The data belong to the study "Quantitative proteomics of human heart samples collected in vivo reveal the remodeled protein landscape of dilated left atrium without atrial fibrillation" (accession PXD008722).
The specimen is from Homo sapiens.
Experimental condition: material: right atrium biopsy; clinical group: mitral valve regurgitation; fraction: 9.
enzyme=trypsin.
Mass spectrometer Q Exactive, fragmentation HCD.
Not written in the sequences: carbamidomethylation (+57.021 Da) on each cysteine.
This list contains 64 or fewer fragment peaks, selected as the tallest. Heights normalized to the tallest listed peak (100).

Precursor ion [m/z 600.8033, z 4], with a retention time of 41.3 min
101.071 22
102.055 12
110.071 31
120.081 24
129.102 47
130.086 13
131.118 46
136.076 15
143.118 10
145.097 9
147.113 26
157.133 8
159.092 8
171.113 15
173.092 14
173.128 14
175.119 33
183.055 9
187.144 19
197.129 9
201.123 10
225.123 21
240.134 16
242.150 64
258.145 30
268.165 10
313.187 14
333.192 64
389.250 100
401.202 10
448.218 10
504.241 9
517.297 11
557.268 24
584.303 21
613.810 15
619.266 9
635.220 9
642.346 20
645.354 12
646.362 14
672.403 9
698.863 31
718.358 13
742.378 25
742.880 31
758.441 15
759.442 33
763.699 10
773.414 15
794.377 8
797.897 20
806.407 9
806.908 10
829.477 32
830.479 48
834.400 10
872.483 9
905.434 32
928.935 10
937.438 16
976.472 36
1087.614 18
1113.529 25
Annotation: 101.071 -> Imm-Q, 102.055 -> Imm-E, 110.071 -> Imm-H, 129.102 -> y1-H2O, 130.086 -> y1-NH3, 147.113 -> y1, 159.092 -> Imm-W, 225.123 -> b2-NH3, 240.134 -> int SGI-H2O, 242.150 -> b2, 258.145 -> int SGI, 313.187 -> b3, 333.192 -> y2, 401.202 -> int ATLD, 448.218 -> y3, 557.268 -> y9^2, 613.810 -> y10^2, 642.346 -> b6, 698.863 -> y12^2, 742.378 -> y13^2, 742.880 -> y13^2 isotope, 797.897 -> y14-NH3^2, 806.407 -> y14^2, 806.908 -> y14^2 isotope, 834.400 -> y6, 905.434 -> y7, 928.935 -> y16-NH3^2, 937.438 -> y16^2, 976.472 -> y8, 1113.529 -> y9
Sequences that fit:
1. LQATLDM(+15.99)QSGIIHAAEEKDWK [99%]
Modifications: oxidation on M7
Molecular formula: C104H166N28O35S
Calculated mass: 2399.1791 Da
Precursor error: +2.1 ppm
Cleavages seen: 15 of 20
Protein match: 26S proteasome non-ATPase regulatory subunit 11 (PSMD11, O00231)
Species: Homo sapiens
Measured neutral mass: 2399.184 Da
Order taken from the database: L1-Q2, T4-L5, G10-I11, E16-K18